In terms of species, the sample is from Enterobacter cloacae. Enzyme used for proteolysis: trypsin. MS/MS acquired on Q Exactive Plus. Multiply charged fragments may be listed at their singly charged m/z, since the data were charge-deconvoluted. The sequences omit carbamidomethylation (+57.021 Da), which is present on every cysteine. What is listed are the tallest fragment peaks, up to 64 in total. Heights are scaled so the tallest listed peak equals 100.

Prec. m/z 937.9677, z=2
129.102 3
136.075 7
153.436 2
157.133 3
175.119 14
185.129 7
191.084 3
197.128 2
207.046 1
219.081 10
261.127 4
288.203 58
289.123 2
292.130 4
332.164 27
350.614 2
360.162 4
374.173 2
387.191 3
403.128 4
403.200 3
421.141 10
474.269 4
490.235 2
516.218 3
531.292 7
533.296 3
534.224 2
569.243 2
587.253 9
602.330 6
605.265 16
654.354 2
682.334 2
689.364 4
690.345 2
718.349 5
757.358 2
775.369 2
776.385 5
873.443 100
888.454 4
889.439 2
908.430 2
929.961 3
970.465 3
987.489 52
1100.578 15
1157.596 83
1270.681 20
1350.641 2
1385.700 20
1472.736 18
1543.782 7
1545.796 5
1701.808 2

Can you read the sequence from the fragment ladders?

The precursor m/z of 937.9677 at charge 2+ translates to a neutral mass of 1873.921 Da.

y series, read from the C-terminus, beginning at water plus a proton (19.018):
y1 175.119: +156.101 = R
y2 288.203: +113.084 = L/I
y(n) 474.269: +186.066 = a gap that fits W, or A + D, or E + G (order open)
y(n) 531.292: +57.023 = G
y(n) 602.330: +71.038 = A
y(n) 689.364: +87.034 = S
y(n) 776.385: +87.021 = S
y(n) 873.443: +97.058 = P
y(n) 987.489: +114.046 = N
y(n) 1100.578: +113.089 = L/I
y(n) 1157.596: +57.018 = G
y(n) 1270.681: +113.085 = L/I
y(n) 1385.700: +115.019 = D
y(n) 1543.782: +158.082 = a gap that fits A + S, or G + T (order open)
Subtracting the last y ion from MH+: 331.15 = an open gap

b fragments, read from the N-terminus, starting with one proton (1.007):
b2 185.129: +184.122 = a gap that fits A + L/I (order open)
b3 332.164: +147.035 = M(+15.99)
b4 403.200: +71.036 = A
b5 490.235: +87.035 = S
b6 605.265: +115.030 = D
b7 718.349: +113.084 = L/I
b8 775.369: +57.020 = G
b9 888.454: +113.085 = L/I

These steps get as far as <gap 184.122>M[Oxidation]ASDLGLNPSSAG<gap 186.066>LR, leaving the gaps open. L stands for leucine or isoleucine, which have the same mass.

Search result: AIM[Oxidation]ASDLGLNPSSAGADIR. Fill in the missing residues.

The gap of 184.122 is AI, calculated 184.121.
The gap of 186.066 is AD, calculated 186.064.
The whole peptide comes to 1873.920 Da, against 1873.921 measured.

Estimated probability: 0.99
Peaks accounted for: 175.119 y_1; 288.203 y_2; 474.269 y_4; 531.292 y_5; 602.330 y_6; 689.364 y_7; 776.385 y_8; 873.443 y_9; 987.489 y_10; 1100.578 y_11; 1157.596 y_12; 1270.681 y_13; 1385.700 y_14; 1543.782 y_16; 185.129 b_2; 332.164 b_3; 403.200 b_4; 490.235 b_5; 605.265 b_6; 718.349 b_7; 775.369 b_8; 888.454 b_9; 1472.736 b_16; 970.465 y_10-NH3; 587.253 b_6-H2O; 654.354 b_7-CH4SO; 757.358 b_8-H2O; 157.133 a_2; 690.345 a_7; 191.084 internal M[Oxidation]A-CO; 219.081 internal M[Oxidation]A; 261.127 internal IM[Oxidation]; 387.191 internal ASDL; 421.141 internal M[Oxidation]ASD